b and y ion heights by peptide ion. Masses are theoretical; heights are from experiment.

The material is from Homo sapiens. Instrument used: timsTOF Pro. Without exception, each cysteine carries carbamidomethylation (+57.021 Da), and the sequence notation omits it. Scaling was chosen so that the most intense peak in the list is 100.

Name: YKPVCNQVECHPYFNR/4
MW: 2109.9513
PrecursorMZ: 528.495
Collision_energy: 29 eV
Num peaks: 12
348.677 49 y5++
497.222 26 y7++
561.743 52 y8++
599.294 32 y4
611.277 30 y9++
648.317 34 b5
675.306 50 y10++
696.346 100 y5
812.343 4 y12++
833.405 23 y6
974.451 25 y15++
993.436 28 y7

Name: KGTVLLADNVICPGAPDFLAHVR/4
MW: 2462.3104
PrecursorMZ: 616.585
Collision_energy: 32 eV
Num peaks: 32
274.187 34 y2
298.187 12 y5++
386.240 15 b4
399.740 19 b8++
411.246 86 y3
456.761 24 b9++
477.761 33 y8++
482.283 58 y4
499.324 46 b5
506.295 39 b10++
513.280 21 y9++
541.791 32 y10++
590.317 73 y11++
595.367 79 y5
612.408 60 b6
670.332 31 y12++
683.445 31 b7
691.379 20 b13++
742.436 61 y6
755.408 14 b15++
776.409 21 y14++
798.472 39 b8
857.463 37 y7
912.515 78 b9
954.516 100 y8
1011.583 40 b10
1025.553 11 y9
1082.574 21 y10
1124.667 21 b11
1179.627 35 y11
1284.698 8 b12
1339.658 6 y12

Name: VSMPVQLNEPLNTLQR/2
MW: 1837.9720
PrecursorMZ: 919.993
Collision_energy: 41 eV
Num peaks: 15
303.178 79 y2
318.148 100 b3
514.269 73 b5
631.352 49 y5
642.328 73 b6
755.412 49 b7
841.489 56 y7
869.455 46 b8
970.532 38 y8
998.498 65 b9
1084.575 39 y9
1095.550 66 b10
1197.659 33 y10
1325.717 56 y11
1424.786 48 y12

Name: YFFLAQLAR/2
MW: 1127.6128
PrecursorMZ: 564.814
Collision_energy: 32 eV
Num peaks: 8
311.139 49 b2
359.240 43 y3
458.207 33 b3
487.299 38 y4
558.336 38 y5
671.420 100 y6
818.488 83 y7
965.557 19 y8